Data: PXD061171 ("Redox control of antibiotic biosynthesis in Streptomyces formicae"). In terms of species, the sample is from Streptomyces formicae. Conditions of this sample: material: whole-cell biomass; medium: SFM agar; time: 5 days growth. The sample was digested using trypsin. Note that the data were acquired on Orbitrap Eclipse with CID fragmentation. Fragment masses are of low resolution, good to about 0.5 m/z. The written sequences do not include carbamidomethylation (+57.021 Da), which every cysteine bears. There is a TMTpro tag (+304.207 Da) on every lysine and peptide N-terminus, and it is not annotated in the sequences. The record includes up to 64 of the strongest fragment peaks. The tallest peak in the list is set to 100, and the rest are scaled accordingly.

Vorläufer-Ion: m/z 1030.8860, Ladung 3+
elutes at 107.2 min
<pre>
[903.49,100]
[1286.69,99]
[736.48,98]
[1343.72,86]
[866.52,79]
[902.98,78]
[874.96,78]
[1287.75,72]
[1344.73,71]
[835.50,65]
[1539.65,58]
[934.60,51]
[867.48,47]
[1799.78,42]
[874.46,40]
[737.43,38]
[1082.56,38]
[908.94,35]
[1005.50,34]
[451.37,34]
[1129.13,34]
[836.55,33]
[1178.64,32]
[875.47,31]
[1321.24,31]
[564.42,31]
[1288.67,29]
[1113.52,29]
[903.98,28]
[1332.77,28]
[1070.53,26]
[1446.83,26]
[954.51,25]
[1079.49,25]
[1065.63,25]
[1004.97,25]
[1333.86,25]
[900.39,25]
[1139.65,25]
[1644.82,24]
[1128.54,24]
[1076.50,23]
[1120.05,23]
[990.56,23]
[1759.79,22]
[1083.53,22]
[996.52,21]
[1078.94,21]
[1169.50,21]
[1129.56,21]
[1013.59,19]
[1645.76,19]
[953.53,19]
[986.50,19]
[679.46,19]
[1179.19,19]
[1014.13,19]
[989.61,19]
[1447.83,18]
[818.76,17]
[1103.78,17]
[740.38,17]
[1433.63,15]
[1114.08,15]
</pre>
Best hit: AYDLVSEGFGPGFNGPLMVVGDLK
Estimated probability: 0.99
Runners-up: none
Modified residues: only the fixed ones
Molecular formula: C130[13C]14H222N28[15N]4O40S
Theoretical neutral mass: 3089.6393 Da
Precursor error: -1.0 ppm
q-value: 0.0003
Species: Streptomyces formicae
Annotation:
<pre>
[903.49,100] (y15(2+))
[1286.69,99] (b9)
[736.48,98] (y4)
[1343.72,86] (b10)
[866.52,79] (b5)
[902.98,78] (?)
[874.96,78] (y14(2+))
[1287.75,72] (b9 13C)
[1344.73,71] (b10 13C)
[835.50,65] (y5)
[1539.65,58] (?)
[934.60,51] (y6)
[867.48,47] (b5 13C)
[1799.78,42] (?)
[874.46,40] (?)
[737.43,38] (y4 13C)
[1082.56,38] (b7)
[908.94,35] (b15(2+))
[1005.50,34] (y17(2+))
[451.37,34] (y1)
[1129.13,34] (?)
[836.55,33] (y5 13C)
[1178.64,32] (y8)
[875.47,31] (?)
[1321.24,31] (?)
[564.42,31] (y2)
[1288.67,29] (?)
[1113.52,29] (y19(2+))
[903.98,28] (?)
[1332.77,28] (y10)
[1070.53,26] (b18-18(2+) or b18-17(2+))
[1446.83,26] (y11)
[954.51,25] (?)
[1079.49,25] (b18(2+))
[1065.63,25] (y7)
[1004.97,25] (?)
[1333.86,25] (y10 13C)
[900.39,25] (?)
[1139.65,25] (b8)
[1644.82,24] (b13)
[1128.54,24] (b19(2+))
[1076.50,23] (?)
[1120.05,23] (b19-18(2+) or b19-17(2+))
[990.56,23] (?)
[1759.79,22] (?)
[1083.53,22] (b7 13C)
[996.52,21] (y17-17(2+) or y17-18(2+))
[1078.94,21] (?)
[1169.50,21] (?)
[1129.56,21] (?)
[1013.59,19] (b17(2+))
[1645.76,19] (b13 13C)
[953.53,19] (b6)
[986.50,19] (?)
[679.46,19] (y3)
[1179.19,19] (?)
[1014.13,19] (?)
[989.61,19] (?)
[1447.83,18] (y11 13C)
[818.76,17] (?)
[1103.78,17] (?)
[740.38,17] (b12-18(2+))
[1433.63,15] (?)
[1114.08,15] (?)
</pre>